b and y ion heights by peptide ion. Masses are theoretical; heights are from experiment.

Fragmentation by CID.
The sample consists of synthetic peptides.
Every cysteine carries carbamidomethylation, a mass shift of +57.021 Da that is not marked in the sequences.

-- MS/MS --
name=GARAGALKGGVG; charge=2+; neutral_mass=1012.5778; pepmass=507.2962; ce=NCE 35
peak	M/Z	norm. int.	ion
1	597.347	100	b(7)
2	725.442	73	b(8)
3	469.780	65	b(11)²⁺
4	420.246	35	b(10)²⁺
5	484.263	35	b(6)
6	391.735	32	b(9)²⁺
7	417.246	17	y(5)
8	413.226	14	b(5)
9	285.167	12	b(3)
10	363.224	12	b(8)²⁺
11	729.425	9	y(9)
12	443.267	7	y(10)²⁺
13	478.785	7	y(11)²⁺
14	356.204	6	b(4)
15	782.463	6	b(9)
16	289.151	5	y(4)
17	530.330	5	y(6)
18	658.388	5	y(8)
19	839.485	4	b(10)
20	175.108	3	y(2)
21	299.177	3	b(7)²⁺
22	601.367	3	y(7)
23	242.635	2	b(6)²⁺

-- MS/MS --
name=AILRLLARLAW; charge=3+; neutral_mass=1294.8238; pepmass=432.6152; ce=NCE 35
peak	M/Z	norm. int.	ion
1	556.359	100	y(9)²⁺
2	546.374	31	b(10)²⁺
3	185.128	7	b(2)
4	616.357	7	y(5)
5	340.745	6	b(6)²⁺
6	205.097	4	y(1)
7	389.218	4	y(3)
8	376.263	3	b(7)²⁺
9	454.314	3	b(4)
10	499.817	3	y(8)²⁺
11	612.901	3	y(10)²⁺
12	510.856	2	b(9)²⁺
13	567.398	2	b(5)
14	284.202	1	b(5)²⁺

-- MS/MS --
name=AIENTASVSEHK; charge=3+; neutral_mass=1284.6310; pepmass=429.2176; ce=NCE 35
peak	M/Z	norm. int.	ion
1	551.262	100	y(10)²⁺
2	185.128	6	b(2)
3	486.741	5	y(9)²⁺
4	607.804	4	y(11)²⁺

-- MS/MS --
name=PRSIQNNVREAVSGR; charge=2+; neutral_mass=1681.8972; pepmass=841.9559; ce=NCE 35
peak	M/Z	norm. int.	ion
1	754.900	100	b(14)²⁺
2	1065.591	27	b(9)
3	489.278	20	y(5)
4	618.321	13	y(6)
5	696.379	13	b(6)
6	715.379	13	y(13)²⁺
7	810.422	13	b(7)
8	597.821	7	b(10)²⁺